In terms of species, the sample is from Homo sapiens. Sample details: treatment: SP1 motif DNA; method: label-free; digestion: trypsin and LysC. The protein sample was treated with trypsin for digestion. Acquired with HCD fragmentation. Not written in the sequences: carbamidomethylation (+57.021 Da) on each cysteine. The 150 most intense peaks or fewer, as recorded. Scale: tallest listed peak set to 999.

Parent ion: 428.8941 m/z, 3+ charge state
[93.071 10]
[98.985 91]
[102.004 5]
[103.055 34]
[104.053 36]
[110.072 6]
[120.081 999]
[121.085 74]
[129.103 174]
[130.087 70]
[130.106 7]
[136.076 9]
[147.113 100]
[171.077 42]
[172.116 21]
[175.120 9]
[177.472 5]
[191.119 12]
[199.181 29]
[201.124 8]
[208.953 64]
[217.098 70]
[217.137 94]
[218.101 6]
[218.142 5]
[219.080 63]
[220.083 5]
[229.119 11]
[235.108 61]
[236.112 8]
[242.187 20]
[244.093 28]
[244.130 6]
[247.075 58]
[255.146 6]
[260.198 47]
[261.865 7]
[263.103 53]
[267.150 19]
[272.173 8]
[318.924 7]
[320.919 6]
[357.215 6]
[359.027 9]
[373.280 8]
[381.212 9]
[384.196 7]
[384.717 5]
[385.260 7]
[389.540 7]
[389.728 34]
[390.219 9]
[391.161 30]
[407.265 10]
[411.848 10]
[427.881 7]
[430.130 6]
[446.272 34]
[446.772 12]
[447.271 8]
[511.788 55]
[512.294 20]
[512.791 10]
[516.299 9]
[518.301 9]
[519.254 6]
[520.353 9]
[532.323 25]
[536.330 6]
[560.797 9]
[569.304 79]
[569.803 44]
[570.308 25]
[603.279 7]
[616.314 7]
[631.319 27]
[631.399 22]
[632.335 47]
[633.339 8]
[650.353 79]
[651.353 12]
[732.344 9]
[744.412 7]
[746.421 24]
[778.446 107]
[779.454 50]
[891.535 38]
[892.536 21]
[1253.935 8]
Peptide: FDMIKDQFLK (confidence 99%)
Chemical formula: C60H93N13O16S; Monoisotopic mass: 1283.6584 Da; Matched intensity: 76%; Source protein: Poly(A) RNA polymerase GLD2 (TENT2, Q6PIY7); Species: Homo sapiens; Order taken from the database: D6-Q7
Matched peaks: 104.05 [imm. M], 120.08 [imm. F], 121.09 [imm. F isotope], 129.10 [y1-H2O], 130.09 [y1-NH3], 130.11 [y1-H2O isotope], 147.11 [y1], 219.08 [internal-DM-CO], 220.08 [internal-DM-CO isotope], 235.11 [a2], 236.11 [a2 isotope], 242.19 [y2-H2O], 244.09 [internal-DQ], 244.13 [internal-KD], 247.08 [internal-DM], 260.20 [y2], 263.10 [b2], 357.22 [internal-IKD], 381.21 [y6-NH3++], 389.73 [y6++], 391.16 [internal-DQF], 407.27 [y3], 446.27 [y7++], 446.77 [y7++ isotope], 447.27 [y7++ 2nd isotope], 511.79 [y8++], 512.29 [y8++ isotope], 518.30 [y4-NH3], 560.80 [y9-NH3++], 569.30 [y9++], 569.80 [y9++ isotope], 570.31 [y9++ 2nd isotope], 632.34 [y5-H2O], 633.34 [y5-H2O isotope], 650.35 [y5], 651.35 [y5 isotope], 732.34 [b6-H2O], 778.45 [y6], 779.45 [y6 isotope], 891.54 [y7], 892.54 [y7 isotope]